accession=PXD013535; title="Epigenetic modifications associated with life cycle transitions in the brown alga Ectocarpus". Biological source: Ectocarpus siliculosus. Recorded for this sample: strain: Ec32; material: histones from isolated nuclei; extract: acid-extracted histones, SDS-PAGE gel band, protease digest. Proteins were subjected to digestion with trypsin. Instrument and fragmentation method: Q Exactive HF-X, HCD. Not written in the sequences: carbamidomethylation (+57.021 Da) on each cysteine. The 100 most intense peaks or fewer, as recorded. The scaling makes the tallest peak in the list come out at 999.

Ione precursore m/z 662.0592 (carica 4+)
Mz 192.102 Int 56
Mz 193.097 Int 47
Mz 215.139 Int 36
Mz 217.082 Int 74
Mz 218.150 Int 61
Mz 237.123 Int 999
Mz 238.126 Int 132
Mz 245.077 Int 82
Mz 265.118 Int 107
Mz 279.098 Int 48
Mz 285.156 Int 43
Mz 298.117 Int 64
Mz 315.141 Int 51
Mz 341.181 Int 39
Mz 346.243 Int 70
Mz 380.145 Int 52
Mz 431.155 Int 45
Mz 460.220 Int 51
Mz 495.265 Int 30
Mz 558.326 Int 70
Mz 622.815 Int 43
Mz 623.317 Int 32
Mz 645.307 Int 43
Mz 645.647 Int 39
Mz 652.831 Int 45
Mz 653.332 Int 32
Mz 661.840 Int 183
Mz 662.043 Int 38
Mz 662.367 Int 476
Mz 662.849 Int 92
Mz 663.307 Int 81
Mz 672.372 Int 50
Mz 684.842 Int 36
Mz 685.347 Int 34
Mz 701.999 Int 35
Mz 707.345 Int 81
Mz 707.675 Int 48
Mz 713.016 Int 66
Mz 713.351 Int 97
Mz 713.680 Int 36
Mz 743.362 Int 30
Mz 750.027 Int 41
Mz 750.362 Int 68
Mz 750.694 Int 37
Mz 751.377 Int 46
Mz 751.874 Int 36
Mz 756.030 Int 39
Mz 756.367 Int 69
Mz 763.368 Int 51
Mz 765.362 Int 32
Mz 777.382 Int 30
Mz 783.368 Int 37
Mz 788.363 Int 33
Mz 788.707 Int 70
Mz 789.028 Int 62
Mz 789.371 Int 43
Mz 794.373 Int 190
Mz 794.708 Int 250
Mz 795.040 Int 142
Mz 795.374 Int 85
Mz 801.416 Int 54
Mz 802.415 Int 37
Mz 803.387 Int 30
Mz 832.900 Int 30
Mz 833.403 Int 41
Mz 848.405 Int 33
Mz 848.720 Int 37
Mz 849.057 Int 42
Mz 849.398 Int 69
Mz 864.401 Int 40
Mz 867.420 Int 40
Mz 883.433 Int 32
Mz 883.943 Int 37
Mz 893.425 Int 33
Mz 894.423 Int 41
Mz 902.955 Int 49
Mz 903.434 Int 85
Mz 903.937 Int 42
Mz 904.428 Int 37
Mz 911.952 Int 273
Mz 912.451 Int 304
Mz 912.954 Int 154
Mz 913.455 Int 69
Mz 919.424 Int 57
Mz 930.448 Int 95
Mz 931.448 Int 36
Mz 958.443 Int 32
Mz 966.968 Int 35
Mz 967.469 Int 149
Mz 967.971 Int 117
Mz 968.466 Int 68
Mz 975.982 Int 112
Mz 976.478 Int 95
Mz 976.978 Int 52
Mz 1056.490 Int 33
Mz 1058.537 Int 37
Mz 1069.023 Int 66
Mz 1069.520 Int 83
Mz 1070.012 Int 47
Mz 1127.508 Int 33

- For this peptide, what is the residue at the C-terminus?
  Lysine (K)

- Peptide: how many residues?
  A total of 21 residues.

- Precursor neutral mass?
  2644.208 Da, calculated as (m/z − 1.00728) × 4.

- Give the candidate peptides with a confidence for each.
  * TYDEWQGTYKEWKEENPDKAK	99%

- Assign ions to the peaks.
  217.082 (DE-CO internal), 218.150 (y(2)+), 237.123 (a(2)+), 238.126 (a(2)+ iso1), 245.077 (DE internal), 265.118 (b(2)+), 279.098 (YD internal), 341.181 (PDK internal), 346.243 (y(3)+), 380.145 (b(3)+), 431.155 (DEW internal), 558.326 (y(5)+), 622.815 (y(10)++), 623.317 (y(10)++ iso1), 672.372 (y(6)+), 713.016 (y(17)+++), 713.351 (y(17)+++ iso1), 713.680 (y(17)+++ iso2), 751.377 (y(12)++), 751.874 (y(12)++ iso1), 756.030 (y(18)+++), 756.367 (y(18)+++ iso1), 794.373 (y(19)+++), 794.708 (y(19)+++ iso1), 795.040 (y(19)+++ iso2), 795.374 (y(19)+++ iso3), 801.416 (y(7)+), 802.415 (y(7)+ iso1), 848.720 (y(20)+++), 849.057 (y(20)+++ iso1), 849.398 (y(20)+++ iso2), 883.433 (y(14)++), 902.955 (y(15)-H2O++), 903.434 (y(15)-NH3++), 903.937 (y(15)-NH3++ iso1), 911.952 (y(15)++), 912.451 (y(15)++ iso1), 912.954 (y(15)++ iso2), 913.455 (y(15)++ iso3), 930.448 (y(8)+), 931.448 (y(8)+ iso1), 966.968 (y(16)-H2O++), 967.469 (y(16)-NH3++), 967.971 (y(16)-NH3++ iso1), 968.466 (y(16)-NH3++ iso2), 975.982 (y(16)++), 976.478 (y(16)++ iso1), 976.978 (y(16)++ iso2), 1058.537 (y(9)+), 1069.023 (y(17)++), 1069.520 (y(17)++ iso1), 1070.012 (y(17)++ iso2)

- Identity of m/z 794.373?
  The peak at m/z 794.373 is assigned to y(19)+++, which represents the last 19 residues (DEWQGTYKEWKEENPDKAK), charge 3+.